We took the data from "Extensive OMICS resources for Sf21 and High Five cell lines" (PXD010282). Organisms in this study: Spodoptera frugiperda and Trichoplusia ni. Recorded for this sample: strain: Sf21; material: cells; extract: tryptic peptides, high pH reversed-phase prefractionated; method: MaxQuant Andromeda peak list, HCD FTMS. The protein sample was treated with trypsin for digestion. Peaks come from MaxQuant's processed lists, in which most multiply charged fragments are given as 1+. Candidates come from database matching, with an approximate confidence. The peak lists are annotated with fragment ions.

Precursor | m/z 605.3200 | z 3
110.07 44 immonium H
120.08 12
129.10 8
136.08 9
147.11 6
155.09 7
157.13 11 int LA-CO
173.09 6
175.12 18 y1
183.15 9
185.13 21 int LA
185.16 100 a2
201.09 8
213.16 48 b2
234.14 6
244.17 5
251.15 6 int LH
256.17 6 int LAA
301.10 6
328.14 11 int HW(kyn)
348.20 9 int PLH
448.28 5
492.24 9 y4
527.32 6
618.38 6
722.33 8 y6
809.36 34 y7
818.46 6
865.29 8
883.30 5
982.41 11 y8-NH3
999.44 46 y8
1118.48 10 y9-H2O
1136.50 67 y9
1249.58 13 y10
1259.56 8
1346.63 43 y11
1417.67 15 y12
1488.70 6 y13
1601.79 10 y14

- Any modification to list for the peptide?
  Yes, it has oxidation to kynurenine on W9.

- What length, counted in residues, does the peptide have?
  It contains 16 residues.

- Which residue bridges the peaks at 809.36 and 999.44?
  They sit 190.08 apart, and that matches tryptophan (W) with oxidation to kynurenine (residue mass 190.07).

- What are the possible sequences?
  LVLAAPLHW(kyn)STESTER
Assignment confidence: 90%

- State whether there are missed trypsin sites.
  None.

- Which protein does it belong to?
  Heat shock 70 kDa protein 14 (SFRICE019243.2, A0A2H1WS87, Spodoptera frugiperda), residues 139 to 154.